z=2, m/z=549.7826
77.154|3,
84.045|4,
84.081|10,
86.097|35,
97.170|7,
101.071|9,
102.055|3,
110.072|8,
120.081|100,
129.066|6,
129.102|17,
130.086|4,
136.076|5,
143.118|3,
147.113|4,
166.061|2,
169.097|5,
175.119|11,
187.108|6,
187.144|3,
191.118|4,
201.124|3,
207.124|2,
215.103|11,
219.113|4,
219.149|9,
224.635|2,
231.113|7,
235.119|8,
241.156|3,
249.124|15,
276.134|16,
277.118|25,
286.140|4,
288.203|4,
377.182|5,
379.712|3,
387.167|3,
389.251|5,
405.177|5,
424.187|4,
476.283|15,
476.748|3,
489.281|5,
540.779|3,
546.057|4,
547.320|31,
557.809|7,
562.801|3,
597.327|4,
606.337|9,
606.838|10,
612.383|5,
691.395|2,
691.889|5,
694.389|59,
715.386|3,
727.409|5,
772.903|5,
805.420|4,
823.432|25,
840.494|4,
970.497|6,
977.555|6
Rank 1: GAFEFASTIR
Estimated probability: 0.99
Elemental formula: C50H75N13O15; Monoisotopic mass: 1097.5506 Da; Error: +0.1 ppm; Explained intensity: 66%; Backbone bonds with an ion: 8 of 9; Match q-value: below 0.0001; Organism: Drosophila melanogaster; Residues whose order the peaks leave open: G1-A2
Assignments: 84.05 is Imm-E-H2O, 86.10 is Imm-L/I, 101.07 is a2, 102.06 is Imm-E, 120.08 is Imm-F, 129.07 is b2, 175.12 is y1, 191.12 is int AF-CO, 219.11 is int AF, 249.12 is int FE-CO, 276.13 is b3, 277.12 is int FE, 288.20 is y2, 377.18 is a4, 387.17 is b4-H2O, 389.25 is y3, 405.18 is b4, 424.19 is int FEF, 476.28 is y4, 476.75 is y8-H2O++, 540.78 is p-H2O++, 547.32 is y5, 694.39 is y6, 805.42 is y7-H2O, 823.43 is y7, 970.50 is y8

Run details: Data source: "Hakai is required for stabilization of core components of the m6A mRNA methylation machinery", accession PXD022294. Derived from Drosophila melanogaster. Sample details: strain: S2R+; material: cells; genotype: control knockdown (lacZ dsRNA). The peptides come from proteins digested with trypsin. For these measurements the instrument was Q Exactive Plus and fragmentation was done by HCD.